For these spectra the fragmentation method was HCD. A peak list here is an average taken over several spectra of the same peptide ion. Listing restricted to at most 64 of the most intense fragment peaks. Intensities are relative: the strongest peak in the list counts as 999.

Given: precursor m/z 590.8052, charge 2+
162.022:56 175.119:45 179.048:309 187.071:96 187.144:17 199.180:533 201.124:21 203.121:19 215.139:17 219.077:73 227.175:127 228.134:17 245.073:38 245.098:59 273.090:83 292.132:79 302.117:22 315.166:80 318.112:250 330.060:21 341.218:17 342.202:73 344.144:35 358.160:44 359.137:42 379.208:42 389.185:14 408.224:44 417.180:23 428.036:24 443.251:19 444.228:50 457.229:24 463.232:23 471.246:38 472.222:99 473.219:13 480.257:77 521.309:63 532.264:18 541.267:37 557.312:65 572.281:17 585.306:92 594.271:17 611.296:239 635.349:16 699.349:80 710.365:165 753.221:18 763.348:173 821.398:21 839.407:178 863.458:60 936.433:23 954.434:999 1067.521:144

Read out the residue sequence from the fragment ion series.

For precursor m/z 590.8052 and charge 2+: neutral mass 1179.596 Da.

y-ion ladder, read starting at the C-terminus, from H2O plus a proton (19.018):
y1 175.119: +156.101 = R
y3 379.208: +204.089 = perhaps F + G (order unknown)
y4 480.257: +101.049 = T
y5 611.296: +131.039 = M
y6 710.365: +99.069 = V
y7 839.407: +129.042 = E
y8 954.434: +115.027 = D
y9 1067.521: +113.087 = L/I
Mass difference, last y ion to MH+: 113.08 = L/I

b series, read from the N-terminus, starting from a proton (1.007):
b2 227.175: +226.168 = perhaps L/I + L/I
b3 342.202: +115.027 = D
b4 471.246: +129.044 = E

Partial sequence: LLDEVMT(204.089 Da)R. L stands for leucine or isoleucine, which have the same mass.

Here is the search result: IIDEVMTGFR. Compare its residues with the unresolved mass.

GF accounts for the 204.089 gap (calc. 204.090).
Total: 1179.596 Da calculated, 1179.596 Da from the precursor.

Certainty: confident
Fragment annotation: 175.119 (y1); 199.180 (a2); 227.175 (b2); 245.073 (int DE); 342.202 (b3); 344.144 (int DEV); 358.160 (int IDE); 379.208 (y3); 389.185 (int VMTG); 443.251 (a4); 457.229 (int IDEV); 463.232 (y4-NH3); 471.246 (b4); 480.257 (y4); 594.271 (y5-NH3); 611.296 (y5); 710.365 (y6); 821.398 (y7-H2O); 839.407 (y7); 954.434 (y8); 1067.521 (y9)